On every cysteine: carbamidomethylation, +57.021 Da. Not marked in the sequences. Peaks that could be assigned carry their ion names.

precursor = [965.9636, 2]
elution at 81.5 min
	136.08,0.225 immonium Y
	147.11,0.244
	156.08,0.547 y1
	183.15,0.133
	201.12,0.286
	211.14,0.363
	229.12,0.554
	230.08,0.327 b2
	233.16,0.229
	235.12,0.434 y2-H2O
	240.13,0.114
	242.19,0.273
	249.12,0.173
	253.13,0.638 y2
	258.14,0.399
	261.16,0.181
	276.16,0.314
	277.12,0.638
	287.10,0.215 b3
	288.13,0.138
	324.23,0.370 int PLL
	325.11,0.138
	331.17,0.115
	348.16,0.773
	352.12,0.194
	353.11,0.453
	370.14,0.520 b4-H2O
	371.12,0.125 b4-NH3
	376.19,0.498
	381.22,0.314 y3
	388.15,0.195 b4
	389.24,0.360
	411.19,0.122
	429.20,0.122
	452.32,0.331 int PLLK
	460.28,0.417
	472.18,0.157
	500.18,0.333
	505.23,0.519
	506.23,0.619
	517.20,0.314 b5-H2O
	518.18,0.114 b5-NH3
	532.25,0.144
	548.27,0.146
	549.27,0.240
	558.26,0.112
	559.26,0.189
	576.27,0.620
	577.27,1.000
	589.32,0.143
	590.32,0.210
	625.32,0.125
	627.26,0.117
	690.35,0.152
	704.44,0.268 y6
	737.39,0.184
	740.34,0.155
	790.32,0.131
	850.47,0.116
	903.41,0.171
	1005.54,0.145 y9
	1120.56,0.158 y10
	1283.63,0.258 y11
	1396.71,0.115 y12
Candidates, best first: {"DNGTFIYDGDEPLLKPH": "secure"}
Modifications: none | Molecular formula: C87H127N21O29 | Monoisotopic mass: 1929.9109 Da | Cleavages seen: 11 of 16 | Precursor neutral mass: 1929.913 Da | Order not fixed by the main ion series: D1-N2, G9-E11, P12-L14

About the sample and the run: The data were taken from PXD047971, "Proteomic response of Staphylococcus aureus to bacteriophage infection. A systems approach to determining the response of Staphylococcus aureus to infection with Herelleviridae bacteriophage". Taxonomy: Staphylococcus aureus. Experimental condition: strain: SA191REV (sequence type 239); material: cells; medium: LB. The proteins had been digested by trypsin. Mass spectrometer: Q Exactive HF.